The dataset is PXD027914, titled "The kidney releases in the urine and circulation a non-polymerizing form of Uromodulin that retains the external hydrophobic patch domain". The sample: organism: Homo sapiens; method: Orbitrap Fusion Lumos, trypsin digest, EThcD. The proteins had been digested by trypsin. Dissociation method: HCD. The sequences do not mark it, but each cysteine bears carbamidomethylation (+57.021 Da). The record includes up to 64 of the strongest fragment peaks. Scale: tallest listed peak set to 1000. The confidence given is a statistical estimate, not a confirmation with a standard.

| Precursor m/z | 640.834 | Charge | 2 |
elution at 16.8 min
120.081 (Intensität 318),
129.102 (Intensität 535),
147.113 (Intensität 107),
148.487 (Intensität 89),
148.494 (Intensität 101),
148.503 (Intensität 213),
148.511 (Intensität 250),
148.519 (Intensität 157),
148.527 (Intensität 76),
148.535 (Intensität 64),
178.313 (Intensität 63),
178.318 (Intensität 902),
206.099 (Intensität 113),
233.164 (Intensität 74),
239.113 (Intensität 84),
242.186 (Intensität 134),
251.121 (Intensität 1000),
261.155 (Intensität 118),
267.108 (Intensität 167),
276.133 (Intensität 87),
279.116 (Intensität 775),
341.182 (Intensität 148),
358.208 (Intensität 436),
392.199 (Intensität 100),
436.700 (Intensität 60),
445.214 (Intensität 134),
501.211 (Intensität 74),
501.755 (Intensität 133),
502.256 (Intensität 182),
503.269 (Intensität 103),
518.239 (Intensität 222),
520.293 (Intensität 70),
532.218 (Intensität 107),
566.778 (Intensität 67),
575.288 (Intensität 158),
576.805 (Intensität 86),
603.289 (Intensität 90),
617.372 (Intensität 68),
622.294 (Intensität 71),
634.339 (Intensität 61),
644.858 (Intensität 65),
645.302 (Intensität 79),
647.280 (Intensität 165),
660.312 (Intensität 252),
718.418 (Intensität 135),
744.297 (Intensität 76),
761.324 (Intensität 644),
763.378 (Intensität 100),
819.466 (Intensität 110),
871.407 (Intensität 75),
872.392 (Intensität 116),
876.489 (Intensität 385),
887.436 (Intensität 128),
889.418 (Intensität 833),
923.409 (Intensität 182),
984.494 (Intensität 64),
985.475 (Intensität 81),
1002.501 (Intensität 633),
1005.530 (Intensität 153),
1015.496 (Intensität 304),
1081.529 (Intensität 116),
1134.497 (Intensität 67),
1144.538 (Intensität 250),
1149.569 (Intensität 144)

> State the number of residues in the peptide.
It has 12 residues.

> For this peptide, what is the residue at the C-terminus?
K, lysine.

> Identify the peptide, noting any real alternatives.
AGFEGTTNISRK, almost certain

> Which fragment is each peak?
120.081 immonium F, 129.102 y1-H2O, 147.113 y1, 276.133 b3, 503.269 y9(2+), 576.805 y10(2+), 617.372 y5, 718.418 y6, 819.466 y7, 876.489 y8, 1005.530 y9

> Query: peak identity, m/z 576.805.
That's y10(2+) at m/z 576.805, in other words the last 10 residues (FEGTTNISRK), charge 2+.